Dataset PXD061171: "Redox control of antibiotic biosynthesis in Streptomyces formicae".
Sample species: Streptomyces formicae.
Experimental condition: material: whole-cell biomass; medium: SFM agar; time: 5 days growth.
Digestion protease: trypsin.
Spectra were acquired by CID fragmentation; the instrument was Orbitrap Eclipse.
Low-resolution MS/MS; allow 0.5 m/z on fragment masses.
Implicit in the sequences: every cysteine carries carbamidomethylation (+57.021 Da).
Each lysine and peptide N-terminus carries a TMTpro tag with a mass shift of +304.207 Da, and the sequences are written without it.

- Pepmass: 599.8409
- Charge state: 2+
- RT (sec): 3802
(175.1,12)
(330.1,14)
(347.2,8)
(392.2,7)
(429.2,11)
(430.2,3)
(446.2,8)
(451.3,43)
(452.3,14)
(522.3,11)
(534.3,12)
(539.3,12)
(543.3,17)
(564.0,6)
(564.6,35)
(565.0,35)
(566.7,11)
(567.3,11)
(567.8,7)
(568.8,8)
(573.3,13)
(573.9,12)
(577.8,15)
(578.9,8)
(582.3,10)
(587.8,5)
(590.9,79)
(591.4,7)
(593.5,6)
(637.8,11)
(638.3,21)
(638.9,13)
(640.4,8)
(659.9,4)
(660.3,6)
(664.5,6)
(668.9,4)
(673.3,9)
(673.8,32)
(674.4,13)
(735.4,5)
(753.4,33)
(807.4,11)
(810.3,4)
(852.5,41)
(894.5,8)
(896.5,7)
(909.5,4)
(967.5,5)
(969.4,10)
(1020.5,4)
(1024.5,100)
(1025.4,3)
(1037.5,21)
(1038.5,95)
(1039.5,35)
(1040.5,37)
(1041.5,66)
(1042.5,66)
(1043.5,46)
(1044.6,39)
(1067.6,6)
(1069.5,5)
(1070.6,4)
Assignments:
y1: 175.1
y3: 347.2
y4: 446.2
y6: 660.3
y7: 807.4
b1: 392.2
b2: 539.3
b3: 640.4
b4: 753.4
b5: 852.5
b6: 909.5
b7: 1024.5
y3-17: 330.1
y4-17: 429.2
b4-18: 735.4
precursor-18^2: 590.9
y4-17 13C: 430.2
b7 13C: 1025.4
Top candidate: SFTIVGDR
Reliability: near certain
Calculated monoisotopic mass: 1197.6678 Da
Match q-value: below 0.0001
Precursor neutral mass: 1197.667 Da
Order not fixed by the main ion series: none